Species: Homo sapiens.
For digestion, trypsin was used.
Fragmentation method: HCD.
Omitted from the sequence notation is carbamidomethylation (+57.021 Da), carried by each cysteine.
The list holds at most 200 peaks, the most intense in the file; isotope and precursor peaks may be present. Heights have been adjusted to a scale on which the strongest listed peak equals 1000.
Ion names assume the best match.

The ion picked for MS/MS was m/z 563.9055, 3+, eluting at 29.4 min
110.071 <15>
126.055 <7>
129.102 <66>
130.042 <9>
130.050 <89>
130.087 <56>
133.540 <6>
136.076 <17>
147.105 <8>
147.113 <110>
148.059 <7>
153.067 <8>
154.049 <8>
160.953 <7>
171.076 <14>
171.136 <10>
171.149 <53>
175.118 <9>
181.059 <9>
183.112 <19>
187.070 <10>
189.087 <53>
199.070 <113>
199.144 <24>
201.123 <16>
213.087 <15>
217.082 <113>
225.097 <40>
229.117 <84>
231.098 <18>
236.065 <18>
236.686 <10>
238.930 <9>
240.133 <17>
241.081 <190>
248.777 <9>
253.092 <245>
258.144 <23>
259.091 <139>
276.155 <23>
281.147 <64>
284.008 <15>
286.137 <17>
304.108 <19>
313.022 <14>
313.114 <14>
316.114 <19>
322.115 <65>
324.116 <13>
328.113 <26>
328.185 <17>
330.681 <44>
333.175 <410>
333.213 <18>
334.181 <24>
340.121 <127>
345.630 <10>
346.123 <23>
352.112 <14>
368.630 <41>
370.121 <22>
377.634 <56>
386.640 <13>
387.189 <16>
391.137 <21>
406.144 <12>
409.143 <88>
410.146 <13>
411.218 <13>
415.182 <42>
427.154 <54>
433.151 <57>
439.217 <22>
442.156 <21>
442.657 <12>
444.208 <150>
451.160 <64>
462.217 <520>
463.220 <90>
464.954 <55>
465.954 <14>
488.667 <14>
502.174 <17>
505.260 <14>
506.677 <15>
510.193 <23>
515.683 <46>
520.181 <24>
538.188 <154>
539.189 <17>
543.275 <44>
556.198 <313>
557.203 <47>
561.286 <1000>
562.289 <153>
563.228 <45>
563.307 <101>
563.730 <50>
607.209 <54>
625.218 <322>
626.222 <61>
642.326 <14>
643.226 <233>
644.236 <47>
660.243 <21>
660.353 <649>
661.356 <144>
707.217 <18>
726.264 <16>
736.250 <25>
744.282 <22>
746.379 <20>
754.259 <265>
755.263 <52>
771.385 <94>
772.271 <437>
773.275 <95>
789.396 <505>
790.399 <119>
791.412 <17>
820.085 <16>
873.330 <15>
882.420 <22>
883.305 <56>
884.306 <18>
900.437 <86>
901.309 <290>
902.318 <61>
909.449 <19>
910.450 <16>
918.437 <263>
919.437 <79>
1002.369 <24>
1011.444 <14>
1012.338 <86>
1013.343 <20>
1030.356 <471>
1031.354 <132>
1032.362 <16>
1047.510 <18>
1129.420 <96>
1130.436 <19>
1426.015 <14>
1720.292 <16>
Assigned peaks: y1 +K 147.113; y2 +E 276.155; y3 +G 333.175; y4 +E 462.217; y5 +V 561.286; y5^2 281.147; y6 +V 660.353; y6^2 330.681; y7 +E 789.396; y8 +E 918.437; b2 +DH 253.092; b3 +S 340.121; b4 +S 427.154; b5 +Q[Deamidated] 556.198; b6 +S 643.226; b6^2 322.115; b7 +E 772.271; b7^2 386.640; b8 +E 901.309; b8^2 451.160; b9 +E 1030.356; b9^2 515.683; b10 +V 1129.420; y1-H2O 129.102; y1-NH3 130.087; y2-H2O 258.144; y4-H2O 444.208; y5-H2O 543.275; y7-H2O 771.385; b4-H2O 409.143; b5-H2O 538.188; b6-H2O 625.218; b6-H2O^2 313.114; b7-H2O 754.259; b7-H2O^2 377.634; b8-H2O 883.305; b8-H2O^2 442.156; b9-H2O 1012.338; b9-H2O^2 506.677; a2 225.097; internal VV-CO 171.149; internal EG 187.070; internal SQ[Deamidated]-CO 189.087; internal SQ[Deamidated]-H2O 199.070; internal VV 199.144; internal EV-CO 201.123; internal SQ[Deamidated] 217.082; internal EV 229.117; internal EE-CO 231.098; internal EE-H2O 241.081; internal EE 259.091; internal VEG 286.137; internal EGE 316.114; internal Q[Deamidated]SE-H2O 328.113; internal EVV 328.185; internal Q[Deamidated]SE 346.123; internal VEGE 415.182; H immonium 110.071; y3 M+1 334.181; b4-H2O M+1 410.146; b8-H2O^2 M+1 442.657; y4 M+1 463.220; b5-H2O M+1 539.189; b5 M+1 557.203; y5 M+1 562.289; b6-H2O M+1 626.222; y6 M+1 661.356; b7-H2O M+1 755.263; b7 M+1 773.275; y7 M+1 790.399; b8-H2O M+1 884.306; b8 M+1 902.318; y8 M+1 919.437; b9-H2O M+1 1013.343; b9 M+1 1031.354; b9 M+2 1032.362
First choice: DHSSQ[Deamidated]SEEEVVEGEK, probability 0.98
PTMs: deamidation on Q5
Calculated mass: 1688.7013 Da
Error: -3.9 ppm
Organism: Homo sapiens
Order not shown by the fragments: D1-H2